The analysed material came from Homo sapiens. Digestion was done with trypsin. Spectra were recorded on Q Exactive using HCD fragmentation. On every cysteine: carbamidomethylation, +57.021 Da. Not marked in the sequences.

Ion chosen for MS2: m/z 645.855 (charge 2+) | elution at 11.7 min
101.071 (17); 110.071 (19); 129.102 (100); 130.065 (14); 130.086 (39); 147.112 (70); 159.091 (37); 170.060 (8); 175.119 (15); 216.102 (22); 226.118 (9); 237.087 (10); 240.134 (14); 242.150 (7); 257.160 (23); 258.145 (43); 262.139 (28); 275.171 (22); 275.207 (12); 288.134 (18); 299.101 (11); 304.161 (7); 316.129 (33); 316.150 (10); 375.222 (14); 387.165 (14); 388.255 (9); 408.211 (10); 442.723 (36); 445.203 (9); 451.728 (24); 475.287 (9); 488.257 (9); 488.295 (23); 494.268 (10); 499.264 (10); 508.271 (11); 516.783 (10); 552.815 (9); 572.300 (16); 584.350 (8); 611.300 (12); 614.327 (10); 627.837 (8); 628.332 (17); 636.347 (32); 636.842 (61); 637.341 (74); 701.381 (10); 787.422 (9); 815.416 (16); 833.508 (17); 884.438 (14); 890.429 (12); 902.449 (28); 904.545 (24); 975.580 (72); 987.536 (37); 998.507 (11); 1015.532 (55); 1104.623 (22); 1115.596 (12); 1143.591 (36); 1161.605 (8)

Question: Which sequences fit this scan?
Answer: WEAASKETIKK
Certainty: almost certain, 99%

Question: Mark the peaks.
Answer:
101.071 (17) ?; 110.071 (19) ?; 129.102 (100) y1-H2O+; 130.065 (14) ?; 130.086 (39) y1-NH3+; 147.112 (70) y1+; 159.091 (37) immonium W; 170.060 (8) ?; 175.119 (15) ?; 216.102 (22) ?; 226.118 (9) ?; 237.087 (10) ?; 240.134 (14) ?; 242.150 (7) ?; 257.160 (23) ?; 258.145 (43) ?; 262.139 (28) ?; 275.171 (22) ?; 275.207 (12) y2+; 288.134 (18) a2+; 299.101 (11) ?; 304.161 (7) ?; 316.129 (33) b2+; 316.150 (10) ?; 375.222 (14) ?; 387.165 (14) b3+; 388.255 (9) ?; 408.211 (10) ?; 442.723 (36) ?; 445.203 (9) ?; 451.728 (24) ?; 475.287 (9) ?; 488.257 (9) ?; 488.295 (23) y9++; 494.268 (10) ?; 499.264 (10) ?; 508.271 (11) ?; 516.783 (10) ?; 552.815 (9) y10++; 572.300 (16) ?; 584.350 (8) ?; 611.300 (12) ?; 614.327 (10) ?; 627.837 (8) ?; 628.332 (17) ?; 636.347 (32) ?; 636.842 (61) ?; 637.341 (74) p-NH3++; 701.381 (10) ?; 787.422 (9) ?; 815.416 (16) ?; 833.508 (17) y7+; 884.438 (14) ?; 890.429 (12) ?; 902.449 (28) ?; 904.545 (24) y8+; 975.580 (72) y9+; 987.536 (37) ?; 998.507 (11) ?; 1015.532 (55) ?; 1104.623 (22) y10+; 1115.596 (12) ?; 1143.591 (36) ?; 1161.605 (8) ?

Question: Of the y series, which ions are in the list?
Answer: y1, y2, y7, y8, y9 and y10.

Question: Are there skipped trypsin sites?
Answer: It contains 2, located after K6 and K10.

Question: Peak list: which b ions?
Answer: b2 and b3.